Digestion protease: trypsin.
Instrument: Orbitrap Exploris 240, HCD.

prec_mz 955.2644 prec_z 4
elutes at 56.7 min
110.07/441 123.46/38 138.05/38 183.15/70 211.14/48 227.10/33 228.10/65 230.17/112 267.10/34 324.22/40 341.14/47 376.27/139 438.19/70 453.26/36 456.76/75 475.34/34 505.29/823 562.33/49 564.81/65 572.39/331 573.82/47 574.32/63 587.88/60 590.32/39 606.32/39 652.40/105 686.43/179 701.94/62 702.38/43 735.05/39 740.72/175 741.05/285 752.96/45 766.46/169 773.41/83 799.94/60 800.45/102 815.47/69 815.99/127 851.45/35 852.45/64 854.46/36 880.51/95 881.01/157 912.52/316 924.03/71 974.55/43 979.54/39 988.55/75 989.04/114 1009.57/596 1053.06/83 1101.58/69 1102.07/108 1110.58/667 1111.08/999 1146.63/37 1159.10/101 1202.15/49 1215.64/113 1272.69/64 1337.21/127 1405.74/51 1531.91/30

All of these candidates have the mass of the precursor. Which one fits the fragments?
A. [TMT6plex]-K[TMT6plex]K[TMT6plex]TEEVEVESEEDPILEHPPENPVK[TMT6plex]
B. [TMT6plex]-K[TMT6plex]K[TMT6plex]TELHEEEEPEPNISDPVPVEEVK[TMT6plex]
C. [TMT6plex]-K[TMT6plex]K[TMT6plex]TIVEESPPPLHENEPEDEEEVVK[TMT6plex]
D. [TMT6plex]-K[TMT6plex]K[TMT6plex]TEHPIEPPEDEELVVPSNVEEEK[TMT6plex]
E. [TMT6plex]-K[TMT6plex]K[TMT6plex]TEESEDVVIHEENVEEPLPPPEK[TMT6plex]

A; [TMT6plex]-K[TMT6plex]K[TMT6plex]TEEVEVESEEDPILEHPPENPVK[TMT6plex].

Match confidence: high
Peak labels:
mz,ion
376.27,y1
475.34,y2
572.39,y3
686.43,y4
815.47,y5
912.52,y6
456.76,y6++
1009.57,y7
505.29,y7++
1146.63,y8
573.82,y8++
799.94,y12++
587.88,b4++
652.40,b5++
701.94,b6++
1531.91,b7
766.46,b7++
815.99,b8++
880.51,b9++
924.03,b10++
988.55,b11++
1053.06,b12++
702.38,b12+++
1110.58,b13++
740.72,b13+++
1159.10,b14++
1215.64,b15++
564.81,y8-H2O++
979.54,b11-H2O++
1101.58,b13-H2O++
1102.07,b13-NH3++
183.15,internal PI-CO
211.14,internal PI
227.10,internal PE
267.10,internal EH
324.22,internal PIL
341.14,internal PEN
438.19,internal PPEN
453.26,internal PILE
590.32,internal PILEH
110.07,Imm-H
230.17,intact tag
574.32,y8++ isotope
741.05,b13+++ isotope
800.45,y12++ isotope
881.01,b9++ isotope
989.04,b11++ isotope
1111.08,b13++ isotope